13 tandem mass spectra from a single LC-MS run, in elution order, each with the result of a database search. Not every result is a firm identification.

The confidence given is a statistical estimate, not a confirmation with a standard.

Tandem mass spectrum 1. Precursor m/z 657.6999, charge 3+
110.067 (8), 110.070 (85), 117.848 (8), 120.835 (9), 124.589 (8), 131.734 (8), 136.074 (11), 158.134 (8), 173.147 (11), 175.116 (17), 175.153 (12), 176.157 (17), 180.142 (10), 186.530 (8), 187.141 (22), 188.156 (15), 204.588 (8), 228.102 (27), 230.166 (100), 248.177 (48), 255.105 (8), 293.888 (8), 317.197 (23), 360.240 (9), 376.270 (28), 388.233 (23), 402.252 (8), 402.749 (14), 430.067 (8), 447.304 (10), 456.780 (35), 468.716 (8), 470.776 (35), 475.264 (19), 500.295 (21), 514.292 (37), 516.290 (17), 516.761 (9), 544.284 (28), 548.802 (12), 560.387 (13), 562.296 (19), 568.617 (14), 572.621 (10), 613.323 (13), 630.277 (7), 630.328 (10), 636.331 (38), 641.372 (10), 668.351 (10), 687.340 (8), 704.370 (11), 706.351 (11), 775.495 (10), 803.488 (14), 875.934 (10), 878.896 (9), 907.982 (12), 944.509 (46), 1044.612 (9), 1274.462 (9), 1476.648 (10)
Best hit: [TMT6plex]-K[TMT6plex]SEHSS[Dehydrated]EGELAK[TMT6plex] (confidence 0.85)
Chemical formula: C77[13C]12H146N19[15N]3O27
Backbone bonds with an ion: 8 of 11
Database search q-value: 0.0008
Fragment ions: 230.166 (cleaved tag), 110.070 (immonium H), 944.509 (y7), 514.292 (b5^2), 470.776 (b4^2), 376.270 (y1), 803.488 (b3), 560.387 (y3), 613.323 (b7^2), 548.802 (b6^2), 706.351 (b9^2), 775.495 (a3), 447.304 (y2), 402.252 (b3^2)

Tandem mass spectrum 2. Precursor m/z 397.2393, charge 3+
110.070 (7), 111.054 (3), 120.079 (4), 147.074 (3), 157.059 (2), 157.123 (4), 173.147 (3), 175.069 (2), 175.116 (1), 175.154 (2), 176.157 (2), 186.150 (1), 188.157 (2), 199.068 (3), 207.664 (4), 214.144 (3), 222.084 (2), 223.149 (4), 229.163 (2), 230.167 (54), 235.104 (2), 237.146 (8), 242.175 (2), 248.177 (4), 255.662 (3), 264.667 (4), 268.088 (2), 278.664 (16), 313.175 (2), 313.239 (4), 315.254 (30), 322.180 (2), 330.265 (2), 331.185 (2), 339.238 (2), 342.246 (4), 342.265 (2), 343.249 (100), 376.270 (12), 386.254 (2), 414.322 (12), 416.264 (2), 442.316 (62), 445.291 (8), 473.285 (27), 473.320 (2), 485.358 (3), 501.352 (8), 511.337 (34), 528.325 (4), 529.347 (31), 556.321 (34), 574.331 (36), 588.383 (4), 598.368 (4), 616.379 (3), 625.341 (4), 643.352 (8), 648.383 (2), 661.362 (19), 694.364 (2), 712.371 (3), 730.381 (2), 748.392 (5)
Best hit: [TMT6plex]-LVSSES[Dehydrated]K[TMT6plex] (confidence 0.90)
Chemical formula: C47[13C]8H94N10[15N]2O16
Backbone bonds with an ion: 6 of 6
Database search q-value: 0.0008
Fragment ions: 343.249 (b1), 442.316 (b2), 230.167 (cleaved tag), 574.331 (y3), 556.321 (y3-H2O), 511.337 (b3-H2O), 529.347 (b3), 315.254 (a1), 661.362 (y4), 278.664 (y3-H2O^2), 414.322 (a2), 376.270 (y1), 445.291 (y2), 643.352 (y4-H2O), 501.352 (a3), 748.392 (y5), 223.149 (y2^2), 598.368 (b4-H2O), 588.383 (a4), 147.074 (int. SS-CO), 616.379 (b4), 214.144 (y2-H2O^2), 199.068 (int. ES[Dehydrated]), 322.180 (y4-H2O^2), 730.381 (y5-H2O), 157.059 (int. SS-H2O), 331.185 (y4^2), 175.069 (int. SS)

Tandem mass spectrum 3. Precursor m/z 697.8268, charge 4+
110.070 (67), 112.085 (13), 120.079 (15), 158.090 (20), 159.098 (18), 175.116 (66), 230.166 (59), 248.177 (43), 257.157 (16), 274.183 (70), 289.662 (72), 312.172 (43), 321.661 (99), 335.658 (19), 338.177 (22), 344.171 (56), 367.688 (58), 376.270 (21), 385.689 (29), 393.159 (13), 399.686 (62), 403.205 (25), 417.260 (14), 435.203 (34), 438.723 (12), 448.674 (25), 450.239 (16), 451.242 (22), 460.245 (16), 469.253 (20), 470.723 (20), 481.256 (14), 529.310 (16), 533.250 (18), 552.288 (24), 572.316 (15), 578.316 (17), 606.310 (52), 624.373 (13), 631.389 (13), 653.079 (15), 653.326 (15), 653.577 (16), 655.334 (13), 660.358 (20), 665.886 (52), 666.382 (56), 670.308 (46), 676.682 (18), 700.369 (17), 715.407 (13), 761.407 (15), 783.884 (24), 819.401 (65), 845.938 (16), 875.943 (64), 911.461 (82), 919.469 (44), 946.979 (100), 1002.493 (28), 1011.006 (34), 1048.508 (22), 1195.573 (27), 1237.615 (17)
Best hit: [TMT6plex]-S[Phospho]M[Oxidation]SHQAAIASQRFEGTTSLGEVR (confidence 0.80); alternatively [TMT6plex]-SM[Oxidation]S[Phospho]HQAAIASQRFEGTTSLGEVR (confidence 0.20)
The site of the modification is ambiguous.
Fragment ions for the leading candidate: 946.979 (y18^2), 911.461 (y17^2), 274.183 (y2), 110.070 (immonium H), 175.116 (y1), 819.401 (y15^2), 875.943 (y16^2), 399.686 (b5-H3PO4^2), 230.166 (cleaved tag), 670.308 (b4-H3PO4), 919.469 (y9), 435.203 (b6-H3PO4^2), 1011.006 (y19^2), 1002.493 (y19-NH3^2), 1195.573 (y11), 448.674 (b5^2), 783.884 (y14^2), 1048.508 (y10), 660.358 (y6), 158.090 (y1-NH3), 470.723 (b7-H3PO4^2), 335.658 (b4-H3PO4^2), 533.250 (b3-H3PO4), 460.245 (y4), 257.157 (y2-NH3), 761.407 (y7), 120.079 (immonium F), 112.085 (immonium R-NH3)

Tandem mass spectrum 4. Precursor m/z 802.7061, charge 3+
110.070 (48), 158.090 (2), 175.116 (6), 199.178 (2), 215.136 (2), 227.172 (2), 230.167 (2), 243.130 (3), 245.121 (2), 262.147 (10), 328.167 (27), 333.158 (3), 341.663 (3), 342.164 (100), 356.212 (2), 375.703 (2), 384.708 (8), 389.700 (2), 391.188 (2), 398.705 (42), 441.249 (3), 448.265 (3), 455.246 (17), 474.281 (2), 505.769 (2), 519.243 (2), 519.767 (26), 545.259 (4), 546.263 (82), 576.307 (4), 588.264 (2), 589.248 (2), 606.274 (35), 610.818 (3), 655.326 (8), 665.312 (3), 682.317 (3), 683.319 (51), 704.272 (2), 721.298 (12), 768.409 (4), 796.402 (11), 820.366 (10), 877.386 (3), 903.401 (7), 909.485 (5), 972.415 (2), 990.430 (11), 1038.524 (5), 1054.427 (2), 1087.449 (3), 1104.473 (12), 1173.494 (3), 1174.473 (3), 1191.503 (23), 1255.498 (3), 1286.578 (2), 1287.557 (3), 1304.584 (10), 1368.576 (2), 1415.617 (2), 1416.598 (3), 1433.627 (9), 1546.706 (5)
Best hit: [TMT6plex]-GSGN[Deamidated]HLLELSNSM[Oxidation]VDSQESR (confidence 0.95)
Chemical formula: C94[13C]4H161N28[15N]O39S
Backbone bonds with an ion: 14 of 19
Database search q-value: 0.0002
Fragment ions: 342.164 (b5^2), 546.263 (b4), 683.319 (b5), 110.070 (immonium H), 398.705 (b6^2), 606.274 (y5), 519.767 (b8^2), 1191.503 (y11-CH4SO), 455.246 (b7^2), 721.298 (y6), 1104.473 (y10-CH4SO), 796.402 (b6), 990.430 (y9-CH4SO), 1304.584 (y12-CH4SO), 262.147 (y2), 820.366 (y7), 1433.627 (y13-CH4SO), 655.326 (a5), 903.401 (y8-CH4SO), 175.116 (y1), 909.485 (b7), 1038.524 (b8), 1546.706 (y14-CH4SO), 576.307 (b9^2), 768.409 (a6), 1255.498 (y11), 243.130 (int. LE), 610.818 (b10-H2O^2), 665.312 (b5-H2O), 333.158 (b5-H2O^2), 588.264 (y5-H2O), 589.248 (y5-NH3), 356.212 (int. LLE), 227.172 (int. LL), 230.167 (cleaved tag), 519.243 (y4), 704.272 (y6-NH3), 199.178 (int. LL-CO), 1054.427 (y9), 391.188 (y3), 245.121 (y2-NH3), 389.700 (b6-H2O^2), 158.090 (y1-NH3), 1368.576 (y12), 215.136 (int. LE-CO)

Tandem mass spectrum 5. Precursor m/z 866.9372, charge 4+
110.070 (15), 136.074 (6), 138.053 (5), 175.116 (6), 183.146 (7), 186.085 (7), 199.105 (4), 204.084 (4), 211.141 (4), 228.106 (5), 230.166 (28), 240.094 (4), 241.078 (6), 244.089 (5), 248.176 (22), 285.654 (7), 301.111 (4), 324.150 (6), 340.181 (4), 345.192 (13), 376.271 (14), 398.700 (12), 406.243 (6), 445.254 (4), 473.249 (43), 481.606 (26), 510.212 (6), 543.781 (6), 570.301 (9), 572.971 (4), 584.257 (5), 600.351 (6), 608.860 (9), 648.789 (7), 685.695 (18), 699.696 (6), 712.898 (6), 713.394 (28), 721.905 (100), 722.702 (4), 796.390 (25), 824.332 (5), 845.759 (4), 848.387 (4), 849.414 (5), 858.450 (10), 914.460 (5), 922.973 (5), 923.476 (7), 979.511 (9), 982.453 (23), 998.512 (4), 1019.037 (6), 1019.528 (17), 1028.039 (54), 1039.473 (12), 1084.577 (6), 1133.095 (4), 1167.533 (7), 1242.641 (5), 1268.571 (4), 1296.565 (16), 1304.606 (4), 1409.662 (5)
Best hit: [TMT6plex]-DQPPEADGQELPLEASDPESRSPLSGRK[TMT6plex] with an M+1 precursor (confidence 0.99)
Chemical formula: C141[13C]8H241N39[15N]2O53
Backbone bonds with an ion: 15 of 27
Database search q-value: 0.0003
Fragment ions: 721.905 (y11^2), 1028.039 (y17^2), 473.249 (b2), 230.166 (cleaved tag), 713.394 (y11-NH3^2), 481.606 (y11^3), 796.390 (b5), 982.453 (b7), 685.695 (y17^3), 1019.528 (y17-NH3^2), 1296.565 (b10), 376.271 (y1), 345.192 (b1), 1039.473 (b8), 858.450 (y14^2), 570.301 (b3), 608.860 (y9^2), 979.511 (y16^2), 1167.533 (b9), 923.476 (y15^2+i), 186.085 (int. GQ), 183.146 (int. LP-CO), 510.212 (int. PPEAD), 406.243 (y9^3), 1084.577 (y18^2), 712.898 (y11-H2O^2), 324.150 (int. PPE), 1019.037 (y17-H2O^2), 600.351 (y9-NH3^2), 1409.662 (b11), 914.460 (y15-NH3^2), 922.973 (y15^2), 849.414 (b6-H2O), 244.089 (int. ADG), 340.181 (int. ELP), 301.111 (int. DGQ), 211.141 (int. LP), 445.254 (a2), 1268.571 (a10)

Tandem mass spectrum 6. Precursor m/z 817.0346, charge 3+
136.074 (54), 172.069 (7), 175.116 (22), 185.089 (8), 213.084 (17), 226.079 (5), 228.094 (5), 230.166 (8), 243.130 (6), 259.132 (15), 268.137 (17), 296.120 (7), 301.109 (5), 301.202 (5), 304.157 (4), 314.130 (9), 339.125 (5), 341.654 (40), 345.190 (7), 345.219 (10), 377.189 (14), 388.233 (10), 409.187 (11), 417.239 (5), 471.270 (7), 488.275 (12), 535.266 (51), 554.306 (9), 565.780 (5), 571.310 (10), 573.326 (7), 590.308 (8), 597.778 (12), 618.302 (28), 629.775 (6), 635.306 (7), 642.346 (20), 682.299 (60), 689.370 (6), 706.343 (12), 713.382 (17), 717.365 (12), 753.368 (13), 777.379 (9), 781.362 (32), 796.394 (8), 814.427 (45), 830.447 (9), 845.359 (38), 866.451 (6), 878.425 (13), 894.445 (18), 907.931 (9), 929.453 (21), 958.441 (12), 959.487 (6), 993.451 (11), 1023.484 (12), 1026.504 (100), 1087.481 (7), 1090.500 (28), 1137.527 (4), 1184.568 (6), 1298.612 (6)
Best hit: [TMT6plex]-ASMM[Dioxidation]YLENGTPDTAAM[Oxidation]ALER (confidence 0.55); alternatively [TMT6plex]-ASM[Dioxidation]MYLENGTPDTAAM[Oxidation]ALER (confidence 0.35)
The site of the modification is ambiguous.
Fragment ions for the leading candidate: 1026.504 (y10-CH4SO), 682.299 (b4), 136.074 (immonium Y), 814.427 (y8-CH4SO), 845.359 (b5), 1090.500 (y10), 175.116 (y1), 929.453 (y9-CH4SO), 642.346 (y6-CH4SO), 713.382 (y7-CH4SO), 878.425 (y8), 488.275 (y4), 958.441 (b6), 706.343 (y6), 993.451 (y9), 388.233 (b2), 571.310 (y5-CH4SO), 314.130 (int. TPD), 777.379 (y7), 230.166 (cleaved tag), 1087.481 (b7), 296.120 (int. TPD-H2O), 635.306 (y5), 1184.568 (y12-CH4SO), 1298.612 (y13-CH4SO), 417.239 (y3), 301.202 (b1), 301.109 (int. ENG), 304.157 (y2)

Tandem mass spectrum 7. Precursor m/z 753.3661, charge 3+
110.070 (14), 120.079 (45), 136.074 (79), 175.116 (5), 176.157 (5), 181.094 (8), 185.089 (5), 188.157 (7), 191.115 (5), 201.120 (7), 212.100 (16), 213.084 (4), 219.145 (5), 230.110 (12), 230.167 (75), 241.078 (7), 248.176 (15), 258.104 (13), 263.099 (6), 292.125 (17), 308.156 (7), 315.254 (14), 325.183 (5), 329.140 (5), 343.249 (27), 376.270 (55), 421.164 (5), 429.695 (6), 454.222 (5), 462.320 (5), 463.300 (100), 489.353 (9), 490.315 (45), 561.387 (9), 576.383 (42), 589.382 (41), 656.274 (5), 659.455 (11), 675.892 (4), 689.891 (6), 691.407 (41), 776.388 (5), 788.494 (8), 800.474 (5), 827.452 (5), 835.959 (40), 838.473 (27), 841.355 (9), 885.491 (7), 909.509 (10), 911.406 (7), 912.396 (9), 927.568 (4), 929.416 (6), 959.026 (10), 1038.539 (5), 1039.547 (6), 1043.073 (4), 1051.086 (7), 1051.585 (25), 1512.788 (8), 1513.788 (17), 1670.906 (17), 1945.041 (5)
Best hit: QTIENSQGAYQEAFDISK[TMT6plex] (confidence 0.90)
Chemical formula: C95[13C]4H153N24[15N]O35
Backbone bonds with an ion: 8 of 17
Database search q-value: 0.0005
Fragment ions: 463.300 (y2), 136.074 (immonium Y), 230.167 (cleaved tag), 376.270 (y1), 120.079 (immonium F), 576.383 (y3), 691.407 (y4), 838.473 (y5), 292.125 (int. YQ), 212.100 (b2-H2O), 258.104 (int. QE), 230.110 (b2), 909.509 (y6), 841.355 (b8-NH3), 912.396 (b9-NH3), 201.120 (int. IS), 911.406 (b9-H2O), 263.099 (int. FD), 929.416 (b9), 325.183 (b3-H2O), 329.140 (int. QEA), 656.274 (b6-NH3), 454.222 (b4-H2O), 421.164 (int. YQE), 213.084 (b2-NH3)

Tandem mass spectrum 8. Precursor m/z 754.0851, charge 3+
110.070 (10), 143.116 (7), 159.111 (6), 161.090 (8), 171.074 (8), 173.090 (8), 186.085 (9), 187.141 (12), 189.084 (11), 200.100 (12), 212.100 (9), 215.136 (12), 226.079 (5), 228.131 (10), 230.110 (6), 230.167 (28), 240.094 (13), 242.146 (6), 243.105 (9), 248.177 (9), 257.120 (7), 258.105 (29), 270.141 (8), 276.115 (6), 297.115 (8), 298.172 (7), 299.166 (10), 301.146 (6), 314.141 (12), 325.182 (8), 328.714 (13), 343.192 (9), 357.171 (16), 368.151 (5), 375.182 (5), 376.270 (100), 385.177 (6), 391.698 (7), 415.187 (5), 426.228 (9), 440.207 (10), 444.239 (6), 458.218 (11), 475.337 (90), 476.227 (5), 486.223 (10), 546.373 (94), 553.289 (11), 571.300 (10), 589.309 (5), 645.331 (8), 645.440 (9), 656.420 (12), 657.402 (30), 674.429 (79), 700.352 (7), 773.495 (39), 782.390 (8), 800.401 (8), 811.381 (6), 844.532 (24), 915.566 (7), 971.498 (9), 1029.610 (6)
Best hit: TSSVTLQTITAQNAAVQAVK[TMT6plex] (confidence 0.99)
Chemical formula: C94[13C]4H171N26[15N]O33
Backbone bonds with an ion: 13 of 19
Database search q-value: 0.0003
Fragment ions: 376.270 (y1), 546.373 (y3), 475.337 (y2), 674.429 (y4), 773.495 (y5), 657.402 (y4-NH3), 258.105 (b3-H2O), 230.167 (cleaved tag), 844.532 (y6), 357.171 (b4-H2O), 656.420 (y4-H2O), 215.136 (int. TL), 314.141 (int. AQN), 200.100 (int. AQ), 187.141 (int. TL-CO), 458.218 (b5-H2O), 189.084 (b2), 571.300 (b6-H2O), 299.166 (int. AVQ), 228.131 (int. VQ), 212.100 (int. QT-H2O), 186.085 (int. NA), 343.192 (int. TLQ), 243.105 (int. QN), 325.182 (int. TLQ-H2O), 173.090 (int. TA), 171.074 (b2-H2O), 161.090 (a2), 800.401 (b8-H2O), 915.566 (y7), 257.120 (int. NAA), 385.177 (int. AQNA), 276.115 (b3), 301.146 (int. TAQ), 242.146 (int. LQ), 444.239 (int. TLQT), 230.110 (int. QT), 1029.610 (y8), 589.309 (b6), 415.187 (int. TAQN), 476.227 (b5), 375.182 (b4)

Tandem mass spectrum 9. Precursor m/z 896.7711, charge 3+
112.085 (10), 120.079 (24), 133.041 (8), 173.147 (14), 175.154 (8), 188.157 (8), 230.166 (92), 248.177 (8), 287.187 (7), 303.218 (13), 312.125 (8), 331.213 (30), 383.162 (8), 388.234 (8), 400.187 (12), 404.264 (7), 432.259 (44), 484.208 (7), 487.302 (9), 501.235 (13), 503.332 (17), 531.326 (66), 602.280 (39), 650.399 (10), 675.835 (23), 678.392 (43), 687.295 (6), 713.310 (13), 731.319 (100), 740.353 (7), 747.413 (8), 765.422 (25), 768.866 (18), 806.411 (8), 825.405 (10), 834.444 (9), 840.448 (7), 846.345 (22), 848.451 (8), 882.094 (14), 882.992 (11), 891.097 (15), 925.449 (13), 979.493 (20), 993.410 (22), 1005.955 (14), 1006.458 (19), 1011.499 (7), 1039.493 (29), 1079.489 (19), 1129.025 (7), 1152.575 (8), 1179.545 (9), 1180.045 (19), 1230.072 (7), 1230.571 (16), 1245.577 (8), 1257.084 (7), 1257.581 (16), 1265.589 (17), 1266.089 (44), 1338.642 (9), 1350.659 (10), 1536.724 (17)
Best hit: [TMT6plex]-TTVFSC[Carbamidomethyl]NLGEK[TMT6plex]FDETTAD[Dehydrated]GR (confidence 0.85)
Chemical formula: C110[13C]8H184N28[15N]2O39S
Backbone bonds with an ion: 16 of 19
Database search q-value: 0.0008
Fragment ions: 731.319 (y7), 230.166 (cleaved tag), 531.326 (b3), 432.259 (b2), 678.392 (b4), 602.280 (y6), 331.213 (b1), 1039.493 (b7), 765.422 (b5), 120.079 (immonium F), 675.835 (y10^2), 993.410 (y9), 846.345 (y8), 979.493 (b13^2), 1006.458 (y16^2+i), 1180.045 (y19^2+i), 1079.489 (y17^2), 768.866 (y12^2), 503.332 (a3), 1536.724 (y12), 891.097 (parent-NH3^3), 1005.955 (y16^2), 925.449 (b6), 713.310 (y7-H2O), 303.218 (a1), 501.235 (y5), 400.187 (y4), 112.085 (immonium R-NH3), 1350.659 (y10), 825.405 (y13^2), 650.399 (a4), 1338.642 (b10), 487.302 (int. EK[TMT6plex]), 1179.545 (y19^2), 1152.575 (b8), 133.041 (immonium C(cam)), 312.125 (y3-NH3), 848.451 (b11^2), 383.162 (y4-NH3), 747.413 (b5-H2O), 1129.025 (y18^2), 484.208 (y5-NH3), 740.353 (y11^2), 1011.499 (a7), 404.264 (a2)

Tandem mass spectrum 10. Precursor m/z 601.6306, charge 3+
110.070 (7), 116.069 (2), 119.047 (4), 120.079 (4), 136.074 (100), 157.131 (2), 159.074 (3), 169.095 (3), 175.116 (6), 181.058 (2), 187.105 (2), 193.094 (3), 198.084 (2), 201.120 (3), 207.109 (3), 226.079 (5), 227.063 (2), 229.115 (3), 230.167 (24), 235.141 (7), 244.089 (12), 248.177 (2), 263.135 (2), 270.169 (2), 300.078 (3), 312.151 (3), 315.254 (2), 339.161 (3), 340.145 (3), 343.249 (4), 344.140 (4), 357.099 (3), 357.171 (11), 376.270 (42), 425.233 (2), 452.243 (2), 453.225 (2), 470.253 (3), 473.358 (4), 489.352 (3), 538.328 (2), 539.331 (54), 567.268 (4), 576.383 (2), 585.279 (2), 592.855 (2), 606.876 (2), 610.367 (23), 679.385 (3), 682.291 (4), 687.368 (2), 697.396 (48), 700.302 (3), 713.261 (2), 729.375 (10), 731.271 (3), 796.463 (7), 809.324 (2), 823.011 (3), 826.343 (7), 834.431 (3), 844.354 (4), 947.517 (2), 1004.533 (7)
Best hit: QDILDDSGYVSAYK[TMT6plex] (confidence 0.99)
Chemical formula: C77[13C]4H124N17[15N]O28
Backbone bonds with an ion: 11 of 13
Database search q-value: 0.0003
Fragment ions: 136.074 (immonium Y), 539.331 (y2), 697.396 (y4), 376.270 (y1), 230.167 (cleaved tag), 610.367 (y3), 244.089 (b2), 357.171 (b3), 235.141 (int. YV-CO), 796.463 (y5), 826.343 (b8-H2O), 226.079 (b2-H2O), 567.268 (b5-H2O), 682.291 (b6-H2O), 844.354 (b8), 344.140 (int. LDD), 229.115 (int. DI), 340.145 (b3-NH3), 159.074 (int. SA), 339.161 (b3-H2O), 679.385 (y4-H2O), 169.095 (int. VS-H2O), 700.302 (b6), 201.120 (int. DI-CO), 470.253 (b4), 187.105 (int. VS), 585.279 (b5), 227.063 (b2-NH3), 453.225 (b4-NH3), 263.135 (int. YV), 452.243 (b4-H2O), 270.169 (y2^2)

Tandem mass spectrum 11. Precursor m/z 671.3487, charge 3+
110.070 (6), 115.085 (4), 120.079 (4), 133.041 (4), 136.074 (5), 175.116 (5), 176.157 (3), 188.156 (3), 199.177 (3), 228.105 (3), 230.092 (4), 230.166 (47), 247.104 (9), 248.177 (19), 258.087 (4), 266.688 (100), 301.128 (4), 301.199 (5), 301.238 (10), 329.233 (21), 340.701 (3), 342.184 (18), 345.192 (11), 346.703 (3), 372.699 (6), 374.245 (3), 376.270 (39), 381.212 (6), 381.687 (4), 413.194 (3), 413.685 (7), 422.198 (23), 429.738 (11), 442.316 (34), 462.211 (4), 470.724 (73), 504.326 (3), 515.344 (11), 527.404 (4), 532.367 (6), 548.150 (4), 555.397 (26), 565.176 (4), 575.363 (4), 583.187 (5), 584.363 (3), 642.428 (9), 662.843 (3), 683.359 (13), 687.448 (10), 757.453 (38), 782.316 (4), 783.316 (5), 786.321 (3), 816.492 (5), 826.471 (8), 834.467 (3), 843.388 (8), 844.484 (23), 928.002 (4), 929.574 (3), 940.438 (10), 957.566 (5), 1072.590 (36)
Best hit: [TMT6plex]-VLISDSLDPC[Carbamidomethyl]C[Trioxidation]RK[TMT6plex] (confidence 0.90)
Chemical formula: C78[13C]8H148N20[15N]2O28S2
Backbone bonds with an ion: 12 of 12
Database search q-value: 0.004
Fragment ions: 266.688 (y2^2), 470.724 (y5^2), 230.166 (cleaved tag), 376.270 (y1), 757.453 (b5), 1072.590 (b8), 442.316 (b2), 555.397 (b3), 844.484 (b6), 422.198 (y4^2), 329.233 (b1), 342.184 (y3^2), 683.359 (y3), 515.344 (y2-NH3), 301.238 (a1), 940.438 (y5), 642.428 (b4), 843.388 (y4), 826.471 (b6-H2O), 413.685 (y4-NH3^2), 532.367 (y2), 816.492 (a6), 957.566 (b7), 462.211 (y5-NH3^2), 565.176 (int. PC[Carbamidomethyl]C[Trioxidation]R), 527.404 (a3), 258.087 (int. PC[Carbamidomethyl]), 230.092 (int. PC[Carbamidomethyl]-CO), 133.041 (immonium C(cam)), 413.194 (int. SLDP), 929.574 (a7)

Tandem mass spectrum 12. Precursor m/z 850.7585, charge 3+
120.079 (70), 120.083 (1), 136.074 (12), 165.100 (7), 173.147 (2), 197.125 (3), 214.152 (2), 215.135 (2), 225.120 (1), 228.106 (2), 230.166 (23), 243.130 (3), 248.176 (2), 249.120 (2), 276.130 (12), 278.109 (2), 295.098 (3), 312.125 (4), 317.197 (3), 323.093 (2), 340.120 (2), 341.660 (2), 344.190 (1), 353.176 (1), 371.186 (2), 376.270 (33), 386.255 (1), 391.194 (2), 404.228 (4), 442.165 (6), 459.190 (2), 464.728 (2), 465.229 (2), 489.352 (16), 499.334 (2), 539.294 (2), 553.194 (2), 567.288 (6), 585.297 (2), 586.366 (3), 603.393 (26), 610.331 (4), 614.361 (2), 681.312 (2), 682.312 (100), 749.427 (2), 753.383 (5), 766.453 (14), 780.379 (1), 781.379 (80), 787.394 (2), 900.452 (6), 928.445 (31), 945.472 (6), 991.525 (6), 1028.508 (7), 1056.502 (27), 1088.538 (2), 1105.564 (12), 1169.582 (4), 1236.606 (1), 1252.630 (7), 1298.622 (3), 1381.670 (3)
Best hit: [TMT6plex]-SSYDVFQLEFND[Dehydrated]GAYNIK[TMT6plex] (confidence 0.85)
Chemical formula: C112[13C]8H174N24[15N]2O35
Backbone bonds with an ion: 15 of 17
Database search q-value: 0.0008
Fragment ions: 682.312 (b4), 781.379 (b5), 120.079 (immonium F), 376.270 (y1), 928.445 (b6), 1056.502 (b7), 603.393 (y3), 230.166 (cleaved tag), 489.352 (y2), 766.453 (y4), 136.074 (immonium Y), 276.130 (int. FQ), 1105.564 (y8), 1252.630 (y9), 1028.508 (a7), 900.452 (a6), 991.525 (y7), 567.288 (b3), 753.383 (a5), 404.228 (b2), 1169.582 (b8), 1298.622 (b9), 586.366 (y3-NH3), 317.197 (b1), 243.130 (int. LE), 1381.670 (y10), 1088.538 (y8-NH3), 539.294 (a3), 215.135 (int. LE-CO), 340.120 (int. ND[Dehydrated]GA), 371.186 (int. QLE), 391.194 (int. YNI), 278.109 (int. YN), 749.427 (y4-NH3), 353.176 (int. QLE-H2O), 225.120 (int. LE-H2O)

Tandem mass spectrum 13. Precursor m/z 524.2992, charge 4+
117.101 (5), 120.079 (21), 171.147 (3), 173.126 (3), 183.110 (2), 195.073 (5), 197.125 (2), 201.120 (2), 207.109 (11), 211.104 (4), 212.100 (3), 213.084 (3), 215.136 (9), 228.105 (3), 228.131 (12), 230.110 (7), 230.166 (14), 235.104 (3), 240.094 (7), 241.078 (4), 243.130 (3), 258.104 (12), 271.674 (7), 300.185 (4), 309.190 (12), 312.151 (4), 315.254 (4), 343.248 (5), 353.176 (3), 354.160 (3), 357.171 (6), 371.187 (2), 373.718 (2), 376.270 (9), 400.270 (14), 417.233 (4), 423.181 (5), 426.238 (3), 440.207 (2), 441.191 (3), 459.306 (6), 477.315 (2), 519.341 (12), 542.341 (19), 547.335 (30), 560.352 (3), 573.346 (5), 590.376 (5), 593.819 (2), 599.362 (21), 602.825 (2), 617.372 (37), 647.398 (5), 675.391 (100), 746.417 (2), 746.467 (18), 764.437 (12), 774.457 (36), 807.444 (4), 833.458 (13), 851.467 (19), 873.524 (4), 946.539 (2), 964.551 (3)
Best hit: [TMT6plex]-LGFAGVVQEISFGT[Dehydrated]TK[TMT6plex] (confidence 0.50); alternatively [TMT6plex]-LGFAGVVQEISFGTT[Dehydrated]K[TMT6plex] (confidence 0.40)
The site of the modification is ambiguous.
Fragment ions for the leading candidate: 675.391 (b5), 617.372 (y4), 774.457 (b6), 547.335 (b3), 599.362 (y4-H2O), 120.079 (immonium F), 851.467 (y6), 542.341 (y3-H2O), 746.467 (a6), 230.166 (cleaved tag), 400.270 (b2), 833.458 (y6-H2O), 309.190 (y4^2), 258.104 (int. QE), 228.131 (int. VQ), 764.437 (y5), 519.341 (a3), 207.109 (int. SF-CO), 376.270 (y1), 215.136 (int. EI-CO), 230.110 (int. QE-CO), 240.094 (int. QE-H2O), 271.674 (y3-H2O^2), 459.306 (y2-H2O), 357.171 (int. VQE), 647.398 (a5), 343.248 (b1), 873.524 (b7), 315.254 (a1), 300.185 (y4-H2O^2), 417.233 (y6-H2O^2), 964.551 (y7), 353.176 (int. QEI-H2O), 426.238 (y6^2), 235.104 (int. SF), 173.126 (int. IS-CO), 560.352 (y3), 243.130 (int. EI), 946.539 (y7-H2O), 373.718 (y5-H2O^2), 477.315 (y2), 183.110 (int. IS-H2O), 371.187 (int. QEI), 201.120 (int. IS)

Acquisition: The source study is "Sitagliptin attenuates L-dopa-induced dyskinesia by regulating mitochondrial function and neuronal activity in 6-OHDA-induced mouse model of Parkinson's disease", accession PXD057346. The biological material was derived from Mus musculus. Sample conditions: run type: fraction series; material: striatum; mixed conditions: vehicle + L-dopa and sitagliptin + L-dopa; fraction: fraction 01. The peptides result from digestion with trypsin. The fragmentation method was HCD, and the measurements were made on Orbitrap Exploris 240.